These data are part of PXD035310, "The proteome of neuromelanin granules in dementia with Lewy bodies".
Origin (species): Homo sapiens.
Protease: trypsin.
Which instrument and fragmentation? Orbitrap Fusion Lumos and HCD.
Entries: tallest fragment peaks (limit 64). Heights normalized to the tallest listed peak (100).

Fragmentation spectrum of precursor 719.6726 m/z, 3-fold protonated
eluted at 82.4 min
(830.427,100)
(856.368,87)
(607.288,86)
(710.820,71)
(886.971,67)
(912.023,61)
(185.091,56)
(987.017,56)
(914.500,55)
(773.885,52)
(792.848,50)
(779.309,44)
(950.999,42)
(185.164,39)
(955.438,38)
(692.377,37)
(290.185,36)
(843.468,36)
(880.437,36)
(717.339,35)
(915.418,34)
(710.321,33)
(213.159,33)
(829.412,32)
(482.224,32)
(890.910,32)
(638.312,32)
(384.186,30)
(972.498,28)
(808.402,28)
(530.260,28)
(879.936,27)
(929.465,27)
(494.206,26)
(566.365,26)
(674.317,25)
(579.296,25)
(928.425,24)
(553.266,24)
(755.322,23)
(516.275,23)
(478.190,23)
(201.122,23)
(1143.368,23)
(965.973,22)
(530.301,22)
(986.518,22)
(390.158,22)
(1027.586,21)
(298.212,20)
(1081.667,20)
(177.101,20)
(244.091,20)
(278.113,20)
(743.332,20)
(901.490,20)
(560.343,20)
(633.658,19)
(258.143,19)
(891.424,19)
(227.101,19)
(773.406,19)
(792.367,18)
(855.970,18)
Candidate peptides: {"QDSFPVSLEQAVTDSAM(+15.99)TSK": 0.90}
Molecular formula: C90H145N23O36S
Calculated mass: 2155.9943 Da
Error: +0.8 ppm
From protein: Microtubule-associated protein 2 (MAP2, P11137)
Protein's organism: Homo sapiens
Precursor neutral mass: 2155.996 Da
Order not fixed by the main ion series: Q1-D2, S3-F4, P5-V6, S7-A11, D14-S15, M17-K20
Marked peaks:
244.091 → b2
478.190 → b4
482.224 → y4
553.266 → y5
674.317 → b6
743.332 → b7-H2O
755.322 → y7
792.367 → y8-CH4SO
856.368 → y8
955.438 → y9